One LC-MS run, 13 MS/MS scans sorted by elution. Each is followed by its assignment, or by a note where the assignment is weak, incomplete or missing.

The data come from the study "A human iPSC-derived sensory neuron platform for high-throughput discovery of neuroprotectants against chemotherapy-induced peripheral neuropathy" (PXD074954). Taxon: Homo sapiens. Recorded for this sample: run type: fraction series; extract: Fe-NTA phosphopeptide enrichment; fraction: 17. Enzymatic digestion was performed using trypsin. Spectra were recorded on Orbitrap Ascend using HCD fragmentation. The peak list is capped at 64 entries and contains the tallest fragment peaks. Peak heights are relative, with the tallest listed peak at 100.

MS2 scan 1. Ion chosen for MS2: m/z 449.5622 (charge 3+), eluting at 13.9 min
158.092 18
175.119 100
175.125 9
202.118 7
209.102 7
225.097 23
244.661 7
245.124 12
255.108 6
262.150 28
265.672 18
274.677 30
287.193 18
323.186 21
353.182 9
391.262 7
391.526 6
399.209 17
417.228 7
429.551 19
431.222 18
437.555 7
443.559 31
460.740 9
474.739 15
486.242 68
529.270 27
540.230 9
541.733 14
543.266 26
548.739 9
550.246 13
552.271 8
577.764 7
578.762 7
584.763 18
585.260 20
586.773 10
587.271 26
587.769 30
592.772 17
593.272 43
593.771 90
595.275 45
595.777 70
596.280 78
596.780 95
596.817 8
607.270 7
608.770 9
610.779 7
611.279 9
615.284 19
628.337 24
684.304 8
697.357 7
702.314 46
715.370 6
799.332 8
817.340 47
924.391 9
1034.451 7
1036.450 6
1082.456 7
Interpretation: (+304.21)-S(-18.01)RDSESHSR - 0.85; else other - 0.15
Precursor mass error: -0.9 ppm
Ions assigned: 158.092 y1-NH3, 175.119 y1, 245.124 y2-NH3, 262.150 y2, 265.672 b2(2+), 323.186 b3(2+), 399.209 y3, 431.222 b5(2+), 443.559 p-H2O(3+), 474.739 b6(2+), 486.242 y4, 543.266 b7(2+), 615.284 y5, 628.337 b3-NH3, 684.304 y6-H2O, 702.314 y6, 715.370 b4-NH3, 799.332 y7-H2O, 817.340 y7

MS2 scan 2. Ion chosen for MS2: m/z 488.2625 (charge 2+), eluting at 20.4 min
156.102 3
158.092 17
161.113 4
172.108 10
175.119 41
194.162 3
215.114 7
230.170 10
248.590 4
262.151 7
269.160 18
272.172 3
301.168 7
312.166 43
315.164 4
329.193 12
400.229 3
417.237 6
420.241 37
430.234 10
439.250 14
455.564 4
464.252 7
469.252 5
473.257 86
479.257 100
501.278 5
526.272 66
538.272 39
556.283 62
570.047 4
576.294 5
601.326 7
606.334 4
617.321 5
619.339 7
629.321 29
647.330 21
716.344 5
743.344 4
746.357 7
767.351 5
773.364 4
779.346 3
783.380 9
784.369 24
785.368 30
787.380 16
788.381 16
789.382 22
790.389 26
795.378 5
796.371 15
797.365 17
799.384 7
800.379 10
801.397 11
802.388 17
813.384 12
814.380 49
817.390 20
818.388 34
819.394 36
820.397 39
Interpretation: (+304.21)-DSS(-18.01)APGR - 0.75; else (+304.21)-DS(-18.01)SAPGR - 0.15
Positional isomers that this scan does not fully resolve.
Ions assigned under the best match: 158.092 y1-NH3, 175.119 y1, 215.114 y2-NH3, 312.166 y3-NH3, 329.193 y3, 400.229 y4, 420.241 b1, 469.252 y5, 479.257 p-H2O(2+), 538.272 y6-H2O, 556.283 y6, 576.294 b3, 619.339 a4, 629.321 b4-H2O, 647.330 b4

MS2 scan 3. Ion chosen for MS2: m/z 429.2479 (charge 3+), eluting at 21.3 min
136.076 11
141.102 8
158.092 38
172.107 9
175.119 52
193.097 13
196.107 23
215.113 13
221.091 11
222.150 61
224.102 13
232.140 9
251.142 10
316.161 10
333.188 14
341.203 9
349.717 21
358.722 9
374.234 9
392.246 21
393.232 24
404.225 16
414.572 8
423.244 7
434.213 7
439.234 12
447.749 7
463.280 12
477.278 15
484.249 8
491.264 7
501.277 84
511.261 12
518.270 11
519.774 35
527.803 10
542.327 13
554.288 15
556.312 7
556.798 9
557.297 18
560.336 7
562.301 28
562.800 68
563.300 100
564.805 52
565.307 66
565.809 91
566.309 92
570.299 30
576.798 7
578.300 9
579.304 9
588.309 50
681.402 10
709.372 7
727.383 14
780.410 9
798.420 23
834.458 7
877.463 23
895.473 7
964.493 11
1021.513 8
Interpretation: no peptide assigned

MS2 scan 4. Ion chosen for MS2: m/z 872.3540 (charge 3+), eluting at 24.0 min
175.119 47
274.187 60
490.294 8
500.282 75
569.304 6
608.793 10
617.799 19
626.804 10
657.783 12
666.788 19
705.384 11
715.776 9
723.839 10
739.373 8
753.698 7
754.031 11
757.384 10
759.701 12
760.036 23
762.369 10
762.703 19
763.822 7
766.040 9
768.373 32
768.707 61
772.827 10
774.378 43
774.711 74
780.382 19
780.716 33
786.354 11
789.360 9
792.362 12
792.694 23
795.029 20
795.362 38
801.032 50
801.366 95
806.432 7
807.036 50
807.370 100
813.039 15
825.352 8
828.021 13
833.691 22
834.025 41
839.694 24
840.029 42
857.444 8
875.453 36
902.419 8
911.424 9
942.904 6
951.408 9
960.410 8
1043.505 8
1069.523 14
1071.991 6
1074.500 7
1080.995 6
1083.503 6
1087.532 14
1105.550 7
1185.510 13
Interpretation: (+304.21)-GQSQTS(+79.97)PDHRS(+79.97)DTSS(+79.97)PEVR - 0.75; else (+304.21)-GQSQTS(+79.97)PDHRSDTS(+79.97)S(+79.97)PEVR - 0.10; else (+304.21)-GQSQTS(+79.97)PDHRS(+79.97)DTS(+79.97)SPEVR - 0.05
Positional isomers that this scan does not fully resolve.
Ions assigned under the best match: 175.119 y1, 274.187 y2, 490.294 b2, 500.282 y4, 569.304 y5-H3PO4, 666.788 y11-H3PO4(2+), 705.384 b4, 715.776 y11(2+), 757.384 y7-H3PO4, 772.827 y13-H3PO4(2+), 806.432 b5, 839.694 p-H3PO4(3+), 840.029 p-H3PO4(3+) M+1, 875.453 b6-H3PO4, 1087.532 b8-H3PO4, 1185.510 b8

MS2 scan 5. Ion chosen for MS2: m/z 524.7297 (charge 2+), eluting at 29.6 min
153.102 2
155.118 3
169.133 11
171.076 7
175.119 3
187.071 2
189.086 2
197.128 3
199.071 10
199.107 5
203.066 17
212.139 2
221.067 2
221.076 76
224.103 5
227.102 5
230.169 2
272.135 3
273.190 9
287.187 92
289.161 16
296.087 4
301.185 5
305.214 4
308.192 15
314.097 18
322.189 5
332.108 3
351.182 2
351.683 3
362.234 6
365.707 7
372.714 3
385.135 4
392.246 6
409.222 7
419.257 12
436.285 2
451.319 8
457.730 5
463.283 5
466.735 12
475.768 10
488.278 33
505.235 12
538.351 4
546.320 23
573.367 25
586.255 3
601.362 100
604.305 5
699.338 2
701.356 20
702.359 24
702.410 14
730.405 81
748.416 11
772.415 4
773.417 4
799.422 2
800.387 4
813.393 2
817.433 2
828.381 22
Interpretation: (+304.21)-GGS(+79.97)LESD - 0.99
Precursor mass error: +0.2 ppm
Ions assigned: 203.066 y2-H2O, 221.076 y2, 305.214 cleaved tag, 332.108 y3-H2O, 362.234 b1, 419.257 b2, 488.278 b3-H3PO4, 586.255 b3, 601.362 b4-H3PO4, 699.338 b4, 730.405 b5-H3PO4, 800.387 a5, 817.433 b6-H3PO4, 828.381 b5

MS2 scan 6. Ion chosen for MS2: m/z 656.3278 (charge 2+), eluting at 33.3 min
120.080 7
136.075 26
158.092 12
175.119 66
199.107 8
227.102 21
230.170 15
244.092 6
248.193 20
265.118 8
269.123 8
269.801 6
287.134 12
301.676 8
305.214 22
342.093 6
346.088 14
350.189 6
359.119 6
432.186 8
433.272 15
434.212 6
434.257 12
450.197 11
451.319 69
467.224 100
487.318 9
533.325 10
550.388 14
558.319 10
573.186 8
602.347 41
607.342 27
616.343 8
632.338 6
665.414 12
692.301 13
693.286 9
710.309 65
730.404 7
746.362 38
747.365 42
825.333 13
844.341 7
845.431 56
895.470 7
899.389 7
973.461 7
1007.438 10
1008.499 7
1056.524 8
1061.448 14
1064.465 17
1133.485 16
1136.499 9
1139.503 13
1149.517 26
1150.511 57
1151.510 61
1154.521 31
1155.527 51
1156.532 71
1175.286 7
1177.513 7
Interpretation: (+304.21)-S(-18.01)IDQDYER - 0.90
Precursor mass error: -1.3 ppm
Ions assigned: 136.075 imm. Y, 158.092 y1-NH3, 175.119 y1, 287.134 y2-NH3, 305.214 cleaved tag, 359.119 DQD internal, 450.197 y3-NH3, 467.224 y3, 487.318 b2, 602.347 b3, 692.301 y5-H2O, 693.286 y5-NH3, 710.309 y5, 730.404 b4, 825.333 y6, 845.431 b5, 1008.499 b6

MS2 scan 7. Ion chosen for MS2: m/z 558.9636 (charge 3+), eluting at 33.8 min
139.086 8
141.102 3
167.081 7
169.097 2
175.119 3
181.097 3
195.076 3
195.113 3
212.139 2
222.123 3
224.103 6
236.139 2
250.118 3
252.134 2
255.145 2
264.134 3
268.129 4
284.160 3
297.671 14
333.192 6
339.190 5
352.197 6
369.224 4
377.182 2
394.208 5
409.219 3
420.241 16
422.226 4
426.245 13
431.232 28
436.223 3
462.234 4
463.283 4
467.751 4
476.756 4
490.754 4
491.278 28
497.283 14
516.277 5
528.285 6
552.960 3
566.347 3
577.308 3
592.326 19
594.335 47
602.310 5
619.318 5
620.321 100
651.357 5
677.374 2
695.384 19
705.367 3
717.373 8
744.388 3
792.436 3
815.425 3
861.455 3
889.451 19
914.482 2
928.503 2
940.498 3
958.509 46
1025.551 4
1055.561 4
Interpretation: unknown

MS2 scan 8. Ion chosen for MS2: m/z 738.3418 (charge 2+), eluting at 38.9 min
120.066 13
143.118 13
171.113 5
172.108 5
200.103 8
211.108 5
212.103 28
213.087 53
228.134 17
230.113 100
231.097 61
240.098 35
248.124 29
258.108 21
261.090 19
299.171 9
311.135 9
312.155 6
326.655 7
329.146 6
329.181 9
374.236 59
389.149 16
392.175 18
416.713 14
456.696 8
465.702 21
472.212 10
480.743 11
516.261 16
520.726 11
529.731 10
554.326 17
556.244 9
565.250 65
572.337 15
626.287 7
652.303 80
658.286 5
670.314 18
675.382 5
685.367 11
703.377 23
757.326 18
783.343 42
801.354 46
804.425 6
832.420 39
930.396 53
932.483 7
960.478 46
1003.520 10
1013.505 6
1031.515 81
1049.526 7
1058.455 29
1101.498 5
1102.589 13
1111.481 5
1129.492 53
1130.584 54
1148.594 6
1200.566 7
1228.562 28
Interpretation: (+304.21)-S(+79.97)PTMEQAVQT - 0.99
Precursor mass error: -0.6 ppm
Ions assigned: 120.066 y1, 143.118 AV-CO internal, 171.113 AV internal, 172.108 QA-CO internal, 200.103 QA internal, 228.134 VQ internal, 230.113 y2-H2O, 231.097 y2-NH3, 240.098 EQ-H2O internal, 248.124 y2, 258.108 EQ internal, 261.090 ME internal, 299.171 QAV internal, 311.135 EQA-H2O internal, 329.146 EQA internal, 329.181 y3-H2O, 389.149 MEQ internal, 472.212 b1, 572.337 b3-H3PO4, 652.303 b3-H2O, 658.286 PTMEQA internal, 670.314 b3, 703.377 b4-H3PO4, 783.343 b4-H2O, 801.354 b4, 832.420 b5-H3PO4, 930.396 b5, 960.478 b6-H3PO4, 1031.515 b7-H3PO4, 1058.455 b6, 1101.498 a7, 1111.481 b7-H2O, 1129.492 b7, 1130.584 b8-H3PO4, 1200.566 a8, 1228.562 b8

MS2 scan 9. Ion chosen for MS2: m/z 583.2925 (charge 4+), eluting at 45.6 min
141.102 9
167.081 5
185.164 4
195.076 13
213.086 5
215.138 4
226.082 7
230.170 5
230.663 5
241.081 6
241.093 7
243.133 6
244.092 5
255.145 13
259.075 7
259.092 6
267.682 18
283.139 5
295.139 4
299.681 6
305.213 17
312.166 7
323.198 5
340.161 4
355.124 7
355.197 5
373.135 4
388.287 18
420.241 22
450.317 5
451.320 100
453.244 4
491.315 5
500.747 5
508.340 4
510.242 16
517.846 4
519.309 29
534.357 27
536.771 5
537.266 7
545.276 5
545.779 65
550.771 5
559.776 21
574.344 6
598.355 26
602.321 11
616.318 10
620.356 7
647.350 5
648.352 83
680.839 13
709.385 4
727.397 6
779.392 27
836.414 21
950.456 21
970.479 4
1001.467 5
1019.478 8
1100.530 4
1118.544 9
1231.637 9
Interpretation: (+304.21)-DVEMGNS(-18.01)VIEENEM(+15.99)K(+304.21) - 0.90
Precursor mass error: -0.8 ppm
Ions assigned: 215.138 IE-CO internal, 226.082 EN-H2O internal, 241.081 EE-H2O internal, 241.093 GNS(-18.01) internal, 243.133 IE internal, 244.092 EN internal, 259.092 EE internal, 267.682 y2-CH4SO(2+), 283.139 NS(-18.01)V internal, 299.681 y2(2+), 305.213 cleaved tag, 340.161 GNS(-18.01)V internal, 355.124 EEN-H2O internal, 355.197 y3-H2O(2+), 373.135 EEN internal, 420.241 b1, 451.320 y1, 491.315 a2, 519.309 b2, 534.357 y2-CH4SO, 598.355 y2, 620.356 a3, 648.352 b3, 709.385 y3-H2O, 727.397 y3, 779.392 b4, 836.414 b5, 950.456 b6, 970.479 y5, 1001.467 b7-H2O, 1019.478 b7, 1100.530 b8-H2O, 1118.544 b8, 1231.637 b9

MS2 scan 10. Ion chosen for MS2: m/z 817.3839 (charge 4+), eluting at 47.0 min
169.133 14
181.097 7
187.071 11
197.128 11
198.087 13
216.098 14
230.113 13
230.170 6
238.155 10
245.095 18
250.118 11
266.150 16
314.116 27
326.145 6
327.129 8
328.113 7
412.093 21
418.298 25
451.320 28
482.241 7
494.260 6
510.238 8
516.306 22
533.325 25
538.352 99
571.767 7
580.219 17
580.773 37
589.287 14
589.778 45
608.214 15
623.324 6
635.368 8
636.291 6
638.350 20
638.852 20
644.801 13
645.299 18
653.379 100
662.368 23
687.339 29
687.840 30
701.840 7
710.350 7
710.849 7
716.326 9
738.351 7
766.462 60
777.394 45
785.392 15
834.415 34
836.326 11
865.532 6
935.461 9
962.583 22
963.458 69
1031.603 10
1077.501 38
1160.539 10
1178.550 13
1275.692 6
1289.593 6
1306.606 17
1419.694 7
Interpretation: (+304.21)-IDEDGENTQIEDT(+79.97)EPM(+15.99)SPVLN(+0.98)SK(+304.21) - 0.90
Precursor mass error: -0.5 ppm
Ions assigned: 169.133 PV-CO internal, 187.071 GE internal, 197.128 PV internal, 198.087 NT-H2O internal, 216.098 NT internal, 230.113 TQ internal, 245.095 PM(+15.99) internal, 418.298 b1, 451.320 y1, 516.306 y7-H2O(2+), 533.325 b2, 538.352 y2, 635.368 y3-H2O, 638.350 y9-H2O(2+), 638.852 y9-H2O(2+) M+1, 653.379 y3, 662.368 b3, 766.462 y4, 777.394 b4, 834.415 b5, 865.532 y5, 935.461 a6, 962.583 y6, 963.458 b6, 1031.603 y7-H2O, 1077.501 b7, 1160.539 b8-H2O, 1178.550 b8, 1275.692 y9-H2O, 1306.606 b9, 1419.694 b10

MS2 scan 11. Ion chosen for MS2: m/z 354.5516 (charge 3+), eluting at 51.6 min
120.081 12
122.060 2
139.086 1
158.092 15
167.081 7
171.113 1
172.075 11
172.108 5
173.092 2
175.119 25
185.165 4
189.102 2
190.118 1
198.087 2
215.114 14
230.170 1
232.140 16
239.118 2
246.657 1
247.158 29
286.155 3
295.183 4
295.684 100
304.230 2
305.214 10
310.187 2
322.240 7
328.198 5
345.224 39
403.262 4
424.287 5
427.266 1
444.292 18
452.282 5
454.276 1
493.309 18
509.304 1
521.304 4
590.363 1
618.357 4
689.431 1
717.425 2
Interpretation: (+304.21)-FS(-18.01)PVLGR - 0.90
Precursor mass error: -2.3 ppm
Ions assigned: 120.081 imm. F, 139.086 S(-18.01)P-CO internal, 158.092 y1-NH3, 167.081 S(-18.01)P internal, 171.113 LG internal, 175.119 y1, 215.114 y2-NH3, 232.140 y2, 305.214 cleaved tag, 328.198 y3-NH3, 345.224 y3, 424.287 a1, 427.266 y4-NH3, 444.292 y4, 452.282 b1, 493.309 a2, 521.304 b2, 590.363 a3, 618.357 b3, 689.431 a4, 717.425 b4

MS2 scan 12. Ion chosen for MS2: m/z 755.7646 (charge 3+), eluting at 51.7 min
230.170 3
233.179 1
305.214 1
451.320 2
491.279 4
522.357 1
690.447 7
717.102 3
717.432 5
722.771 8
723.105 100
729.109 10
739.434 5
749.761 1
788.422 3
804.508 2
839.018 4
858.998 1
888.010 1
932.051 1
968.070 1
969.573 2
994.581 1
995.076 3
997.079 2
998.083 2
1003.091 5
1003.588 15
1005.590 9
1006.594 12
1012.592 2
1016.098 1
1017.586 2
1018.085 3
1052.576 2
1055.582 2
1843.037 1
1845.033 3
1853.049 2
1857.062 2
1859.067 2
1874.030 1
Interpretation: (+304.21)-ADS(+79.97)RESLK(+304.21)PAAK(+304.21) - 0.60; else (+304.21)-ADSRES(+79.97)LK(+304.21)PAAK(+304.21) - 0.15; else other - 0.25
Positional isomers that this scan does not fully resolve.
Ions assigned under the best match: 305.214 cleaved tag, 451.320 y1, 491.279 b2, 522.357 y2, 690.447 y4, 723.105 p-H3PO4(3+), 739.434 b8-H3PO4(2+), 749.761 p-H2O(3+), 788.422 b8(2+), 804.508 y9(2+), 839.018 y10-H3PO4(2+), 858.998 b11-H3PO4(2+), 888.010 y10(2+)

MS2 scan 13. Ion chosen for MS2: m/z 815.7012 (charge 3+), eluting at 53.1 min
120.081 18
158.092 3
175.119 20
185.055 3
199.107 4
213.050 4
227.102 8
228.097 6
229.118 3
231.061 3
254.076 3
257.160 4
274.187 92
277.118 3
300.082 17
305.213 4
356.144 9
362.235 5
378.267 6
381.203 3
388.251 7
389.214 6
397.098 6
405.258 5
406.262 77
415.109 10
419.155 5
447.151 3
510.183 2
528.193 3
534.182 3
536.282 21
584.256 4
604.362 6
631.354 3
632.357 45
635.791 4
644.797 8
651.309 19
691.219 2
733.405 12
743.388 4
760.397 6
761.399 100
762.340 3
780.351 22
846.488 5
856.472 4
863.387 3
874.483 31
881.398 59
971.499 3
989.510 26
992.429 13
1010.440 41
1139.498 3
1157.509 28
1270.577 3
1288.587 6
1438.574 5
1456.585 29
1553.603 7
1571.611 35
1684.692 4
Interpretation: (+304.21)-TPEELDDS(-18.01)DFETEDFDVR - 0.75; else (+304.21)-TPEELDD(-18.01)SDFETEDFDVR - 0.05; else (+304.21)-TPEELDDSD(-18.01)FETEDFDVR - 0.05
Positional isomers that this scan does not fully resolve.
Ions assigned under the best match: 120.081 imm. F, 158.092 y1-NH3, 175.119 y1, 185.055 DS(-18.01) internal, 199.107 PE-CO internal, 227.102 PE internal, 229.118 LD internal, 231.061 DD internal, 257.160 y2-NH3, 274.187 y2, 277.118 FE internal, 300.082 DDS(-18.01) internal, 305.213 cleaved tag, 356.144 PEE internal, 378.267 a1, 389.214 y3, 406.262 b1, 415.109 DDS(-18.01)D internal, 447.151 DS(-18.01)DF internal, 536.282 y4, 584.256 PEELD internal, 604.362 a3, 632.357 b3, 651.309 y5, 733.405 a4, 743.388 b4-H2O, 761.399 b4, 762.340 y6-H2O, 780.351 y6, 846.488 a5, 856.472 b5-H2O, 863.387 y7-H2O, 874.483 b5, 881.398 y7, 971.499 b6-H2O, 989.510 b6, 992.429 y8-H2O, 1010.440 y8, 1139.498 y9-H2O, 1157.509 y9, 1270.577 b9-H2O, 1288.587 b9, 1438.574 y12-H2O, 1456.585 y12, 1553.603 y13-H2O, 1571.611 y13, 1684.692 y14